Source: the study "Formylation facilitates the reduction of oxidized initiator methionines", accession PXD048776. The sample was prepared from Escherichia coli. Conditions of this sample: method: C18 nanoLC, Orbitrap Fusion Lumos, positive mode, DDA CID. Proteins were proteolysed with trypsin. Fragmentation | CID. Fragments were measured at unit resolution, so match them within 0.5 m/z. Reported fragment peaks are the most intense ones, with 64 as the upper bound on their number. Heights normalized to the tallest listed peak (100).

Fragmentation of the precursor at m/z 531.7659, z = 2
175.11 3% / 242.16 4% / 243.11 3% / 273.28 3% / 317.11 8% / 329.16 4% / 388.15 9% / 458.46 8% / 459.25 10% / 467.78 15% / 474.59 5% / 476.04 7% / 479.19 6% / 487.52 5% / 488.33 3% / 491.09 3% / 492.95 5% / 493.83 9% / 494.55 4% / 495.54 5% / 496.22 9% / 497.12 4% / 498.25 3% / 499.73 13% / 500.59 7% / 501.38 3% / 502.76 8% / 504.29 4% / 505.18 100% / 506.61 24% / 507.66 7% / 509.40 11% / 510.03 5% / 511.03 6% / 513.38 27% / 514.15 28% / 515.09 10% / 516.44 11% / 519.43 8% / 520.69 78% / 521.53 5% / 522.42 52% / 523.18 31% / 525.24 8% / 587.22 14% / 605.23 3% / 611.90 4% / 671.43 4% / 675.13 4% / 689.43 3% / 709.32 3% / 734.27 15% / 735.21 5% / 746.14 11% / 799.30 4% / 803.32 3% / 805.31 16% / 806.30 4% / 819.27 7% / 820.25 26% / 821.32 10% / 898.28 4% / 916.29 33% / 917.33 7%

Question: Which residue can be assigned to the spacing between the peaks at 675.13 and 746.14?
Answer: Difference 71.01, in line with alanine (A) (residue mass 71.04).

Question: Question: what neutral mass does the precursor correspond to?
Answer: The m/z less the proton mass (1.00728), all multiplied by 2, is 1061.517 Da.

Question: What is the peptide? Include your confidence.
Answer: GAEAM[Oxidation]QAAGLK
P(correct): 99%

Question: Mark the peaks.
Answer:
ion	m/z
y2-18	242.16
y3	317.11
b4	329.16
y4	388.15
y5	459.25
y9(2+)	467.78
b5	476.04
prec-18(2+)	522.42
y6	587.22
b7	675.13
y7	734.27
y7 iso1	735.21
b8	746.14
b9	803.32
y8	805.31
y8 iso1	806.30
b10-18	898.28
b10	916.29